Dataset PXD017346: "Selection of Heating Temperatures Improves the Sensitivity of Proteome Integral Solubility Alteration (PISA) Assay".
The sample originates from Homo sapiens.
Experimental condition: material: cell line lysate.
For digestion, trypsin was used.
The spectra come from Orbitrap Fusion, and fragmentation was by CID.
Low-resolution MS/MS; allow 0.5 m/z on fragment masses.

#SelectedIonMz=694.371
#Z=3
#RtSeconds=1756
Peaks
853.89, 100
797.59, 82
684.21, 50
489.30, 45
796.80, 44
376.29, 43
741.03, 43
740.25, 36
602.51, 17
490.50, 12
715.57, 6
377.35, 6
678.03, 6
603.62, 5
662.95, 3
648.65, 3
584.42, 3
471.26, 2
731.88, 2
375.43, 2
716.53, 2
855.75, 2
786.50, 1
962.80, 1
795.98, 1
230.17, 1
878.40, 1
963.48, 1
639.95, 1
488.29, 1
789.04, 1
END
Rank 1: [+229.1629]-SGC[+57.0215]VNMC[+57.0215]EQALLIK[+229.1629]
How sure: 90%
Mods: a TMT 6/10/11-plex tag on the N-terminus, carbamidomethylation on C3, carbamidomethylation on C7 and a TMT 6/10/11-plex tag on K14; Molecular formula: C82[13C]8H155N21[15N]2O26S3; Bond coverage: 5 of 13; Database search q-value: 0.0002; Neutral mass: 2080.091 Da; Order not shown by the fragments: S1-Q9
Assignments: 376.29 y1 | 377.35 y1 iso1 | 471.26 y2-H2O | 489.30 y2 | 602.51 y3 or y8 2+ | 648.65 b9 2+ | 684.21 b10 2+ | 715.57 y4 | 716.53 y4 iso1 | 740.25 b11 2+ | 796.80 b12 2+ | 853.89 b13 2+